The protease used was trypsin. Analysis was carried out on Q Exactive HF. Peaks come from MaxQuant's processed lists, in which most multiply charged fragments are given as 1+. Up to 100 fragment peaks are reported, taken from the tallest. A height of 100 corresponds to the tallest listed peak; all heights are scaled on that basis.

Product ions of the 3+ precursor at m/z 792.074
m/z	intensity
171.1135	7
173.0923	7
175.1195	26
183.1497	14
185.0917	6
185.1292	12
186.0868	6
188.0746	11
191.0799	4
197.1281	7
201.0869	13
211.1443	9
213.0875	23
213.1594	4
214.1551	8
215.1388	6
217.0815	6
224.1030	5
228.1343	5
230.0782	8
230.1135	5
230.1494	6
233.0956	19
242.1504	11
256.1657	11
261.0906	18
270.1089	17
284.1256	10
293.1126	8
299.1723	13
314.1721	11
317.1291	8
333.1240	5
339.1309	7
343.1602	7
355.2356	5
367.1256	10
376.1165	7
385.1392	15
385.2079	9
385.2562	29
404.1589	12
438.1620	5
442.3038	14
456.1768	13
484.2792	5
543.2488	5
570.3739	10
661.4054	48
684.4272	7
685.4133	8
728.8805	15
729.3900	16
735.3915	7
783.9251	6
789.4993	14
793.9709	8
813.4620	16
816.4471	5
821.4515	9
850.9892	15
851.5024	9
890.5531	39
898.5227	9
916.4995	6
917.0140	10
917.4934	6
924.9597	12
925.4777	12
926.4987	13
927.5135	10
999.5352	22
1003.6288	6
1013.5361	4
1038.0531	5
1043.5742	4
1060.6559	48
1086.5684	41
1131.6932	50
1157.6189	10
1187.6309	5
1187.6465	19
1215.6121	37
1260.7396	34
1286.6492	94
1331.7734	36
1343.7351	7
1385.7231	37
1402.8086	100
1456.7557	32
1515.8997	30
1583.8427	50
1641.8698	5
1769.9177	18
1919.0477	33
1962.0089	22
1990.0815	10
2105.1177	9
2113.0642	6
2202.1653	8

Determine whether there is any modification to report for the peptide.
No, there is none to report.

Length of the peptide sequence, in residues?
Residues: 23.

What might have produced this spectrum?
DGPDASMNAIAAEAGITKPILYR [0.99]

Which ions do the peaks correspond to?
175.1195 (y1), 242.1504 (internal-AGI), 256.1657 (internal-AIA), 270.1089 (b3), 284.1256 (internal-PDA), 299.1723 (internal-NAI), 317.1291 (internal-MNA), 333.1240 (internal-SMN), 343.1602 (internal-AAEA), 367.1256 (b4-H2O), 385.1392 (b4), 385.2079 (internal-IAAE), 404.1589 (internal-ASMN), 438.1620 (b5-H2O), 456.1768 (b5), 661.4054 (y5), 789.4993 (y6), 793.9709 (y15^2), 850.9892 (y16^2), 890.5531 (y7), 1003.6288 (y8), 1060.6559 (y9), 1131.6932 (y10), 1260.7396 (y11), 1331.7734 (y12), 1402.8086 (y13), 1515.8997 (y14), 1919.0477 (y18), 1990.0815 (y19), 2105.1177 (y20), 2202.1653 (y21)

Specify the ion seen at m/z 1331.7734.
The ion y12 accounts for m/z 1331.7734: the last 12 residues (AEAGITKPILYR), charge 1+.

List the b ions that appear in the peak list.
b3, b4 and b5.